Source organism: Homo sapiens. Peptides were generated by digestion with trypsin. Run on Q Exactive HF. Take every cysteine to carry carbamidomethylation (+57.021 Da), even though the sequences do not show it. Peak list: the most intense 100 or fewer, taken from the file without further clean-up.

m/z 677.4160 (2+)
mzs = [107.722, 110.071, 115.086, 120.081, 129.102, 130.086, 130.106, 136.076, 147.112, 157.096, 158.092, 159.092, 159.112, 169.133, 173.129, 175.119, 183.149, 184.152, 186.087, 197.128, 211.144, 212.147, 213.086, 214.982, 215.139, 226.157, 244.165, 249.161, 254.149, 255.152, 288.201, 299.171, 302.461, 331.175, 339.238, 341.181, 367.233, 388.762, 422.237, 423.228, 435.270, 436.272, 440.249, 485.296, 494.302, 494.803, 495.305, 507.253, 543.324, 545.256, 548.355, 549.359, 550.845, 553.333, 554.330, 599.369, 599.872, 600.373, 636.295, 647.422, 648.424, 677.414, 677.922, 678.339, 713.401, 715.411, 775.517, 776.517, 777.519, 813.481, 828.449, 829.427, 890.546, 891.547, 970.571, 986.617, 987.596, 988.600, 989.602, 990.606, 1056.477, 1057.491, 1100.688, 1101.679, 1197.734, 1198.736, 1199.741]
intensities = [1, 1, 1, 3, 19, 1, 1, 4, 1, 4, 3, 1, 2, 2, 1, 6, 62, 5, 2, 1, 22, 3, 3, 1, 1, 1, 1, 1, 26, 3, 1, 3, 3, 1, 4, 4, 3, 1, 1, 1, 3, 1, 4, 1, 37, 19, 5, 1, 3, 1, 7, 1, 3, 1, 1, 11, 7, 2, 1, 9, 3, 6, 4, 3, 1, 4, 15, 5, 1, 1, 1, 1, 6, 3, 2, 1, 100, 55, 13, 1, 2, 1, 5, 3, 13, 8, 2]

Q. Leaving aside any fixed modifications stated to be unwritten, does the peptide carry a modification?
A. Yes. The peptide carries the following: deamidation on N6.

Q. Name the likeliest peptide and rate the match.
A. {"GVPIPN[Deamidated]KVIFIR": "99%"}

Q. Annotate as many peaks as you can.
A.
mz,ion
120.08,imm F
129.10,a2
130.11,a2 isotope
157.10,b2
158.09,y1-NH3
169.13,int(VP-CO)
175.12,y1
183.15,int(PI-CO)
184.15,int(PI-CO) isotope
197.13,int(VP)
211.14,int(PI)
212.15,int(PI) isotope
213.09,int(PN[Deamidated])
226.16,a3
254.15,b3
255.15,b3 isotope
288.20,y2
339.24,a4
341.18,int(PN[Deamidated]K)
367.23,b4
435.27,y3
436.27,y3 isotope
440.25,int(PN[Deamidated]KV)
494.30,y8^2+
494.80,y8^2+ isotope
495.31,y8^2+ 2nd isotope
548.36,y4
549.36,y4 isotope
550.85,y9^2+
553.33,int(PN[Deamidated]KVI)
599.37,y10^2+
599.87,y10^2+ isotope
600.37,y10^2+ 2nd isotope
647.42,y5
648.42,y5 isotope
677.41,prec^2+
677.92,prec^2+ isotope
775.52,y6
776.52,y6 isotope
777.52,y6 2nd isotope
890.55,y7
891.55,y7 isotope
970.57,y8-NH3
987.60,y8
988.60,y8 isotope
989.60,y8 2nd isotope
990.61,y8 3rd isotope
1100.69,y9
1197.73,y10
1198.74,y10 isotope
1199.74,y10 2nd isotope

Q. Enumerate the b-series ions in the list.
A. b2, b3 and b4.